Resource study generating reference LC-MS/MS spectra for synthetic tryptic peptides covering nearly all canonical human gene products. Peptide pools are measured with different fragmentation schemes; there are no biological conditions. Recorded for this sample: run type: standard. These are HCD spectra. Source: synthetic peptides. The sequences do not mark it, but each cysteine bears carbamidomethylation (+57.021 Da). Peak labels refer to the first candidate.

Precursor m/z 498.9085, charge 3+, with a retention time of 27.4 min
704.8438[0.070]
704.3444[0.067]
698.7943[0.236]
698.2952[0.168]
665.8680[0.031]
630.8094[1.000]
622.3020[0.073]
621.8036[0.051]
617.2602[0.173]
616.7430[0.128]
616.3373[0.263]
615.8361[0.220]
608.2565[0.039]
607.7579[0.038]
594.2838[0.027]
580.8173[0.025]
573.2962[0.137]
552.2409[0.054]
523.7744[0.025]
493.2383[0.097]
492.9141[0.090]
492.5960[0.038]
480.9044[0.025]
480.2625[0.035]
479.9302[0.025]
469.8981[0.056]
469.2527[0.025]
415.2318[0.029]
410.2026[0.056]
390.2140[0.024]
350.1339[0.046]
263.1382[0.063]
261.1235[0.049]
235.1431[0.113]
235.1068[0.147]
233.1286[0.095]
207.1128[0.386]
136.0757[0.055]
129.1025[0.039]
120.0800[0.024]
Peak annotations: y(10)^2 at 630.8094, a(2) at 207.1128, b(2) at 235.1068, y(9)^2 at 573.2962, p-NH3^3 at 493.2383, y(10)-NH3^2 at 622.3020, y(11)^2 13C at 704.8438, y(11)^2 at 704.3444, y(11)^3 at 469.8981, y(10)-H2O^2 at 621.8036, b(3) at 350.1339, y(1)-H2O at 129.1025, y(3) at 390.2140, F immonium at 120.0800
Candidate: SFDFTNKQHGWK
Confidence: fairly confident, 90%
Lower-ranked matches: -
Formula: C69H95N19O19; Calculated mass: 1493.7052 Da; Mass error: -1.0 ppm; Residues the ladder does not order: F4-H9, G10-K12